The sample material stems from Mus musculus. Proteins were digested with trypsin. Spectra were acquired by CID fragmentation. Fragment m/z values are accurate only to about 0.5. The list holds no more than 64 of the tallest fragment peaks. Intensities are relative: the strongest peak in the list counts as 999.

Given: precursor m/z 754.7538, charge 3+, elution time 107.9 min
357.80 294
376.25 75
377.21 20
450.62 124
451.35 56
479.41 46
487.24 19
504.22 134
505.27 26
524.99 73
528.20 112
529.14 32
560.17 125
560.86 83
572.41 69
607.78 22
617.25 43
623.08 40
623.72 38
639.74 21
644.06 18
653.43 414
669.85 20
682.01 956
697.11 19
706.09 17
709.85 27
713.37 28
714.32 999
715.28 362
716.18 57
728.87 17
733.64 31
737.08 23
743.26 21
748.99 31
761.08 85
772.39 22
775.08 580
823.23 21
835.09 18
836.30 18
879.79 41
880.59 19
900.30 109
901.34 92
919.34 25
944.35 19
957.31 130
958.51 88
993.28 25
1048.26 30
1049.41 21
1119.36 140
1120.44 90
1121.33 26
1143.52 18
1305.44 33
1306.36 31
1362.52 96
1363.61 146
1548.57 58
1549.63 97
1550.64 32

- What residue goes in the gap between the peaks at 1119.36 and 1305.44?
  They sit 186.08 apart, and that matches tryptophan (W) (residue mass 186.08).

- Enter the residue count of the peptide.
  15 residues in total.

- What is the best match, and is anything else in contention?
  (tmt)-NLAPFFEAWGWPIQK(tmt) (almost certain)

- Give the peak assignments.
  376.25 [y1 +K(tmt)], 504.22 [y2 +Q], 617.25 [y3 +I], 714.32 [y4 +P], 357.80 [y4^2], 900.30 [y5 +W], 450.62 [y5^2], 957.31 [y6 +G], 479.41 [y6^2], 1143.52 [y7 +W], 572.41 [y7^2], 607.78 [y8^2 +A], 528.20 [b3 +(tmt)-NLA], 772.39 [b5 +PF], 919.34 [b6 +F], 1048.26 [b7 +E], 1119.36 [b8 +A], 560.17 [b8^2], 1305.44 [b9 +W], 653.43 [b9^2], 1362.52 [b10 +G], 682.01 [b10^2], 1548.57 [b11 +W], 775.08 [b11^2], 823.23 [b12^2 +P], 879.79 [b13^2 +I], 377.21 [y1 M+1], 505.27 [y2 M+1], 529.14 [b3 M+1], 715.28 [y4 M+1], 1049.41 [b7 M+1], 1120.44 [b8 M+1], 1306.36 [b9 M+1]

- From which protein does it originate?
  TRPM8 channel-associated factor 1 (Tcaf1, Q8BNE1), residues 883 to 897.

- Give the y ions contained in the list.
  y1, y2, y3, y4, y5, y6, y7 and y8.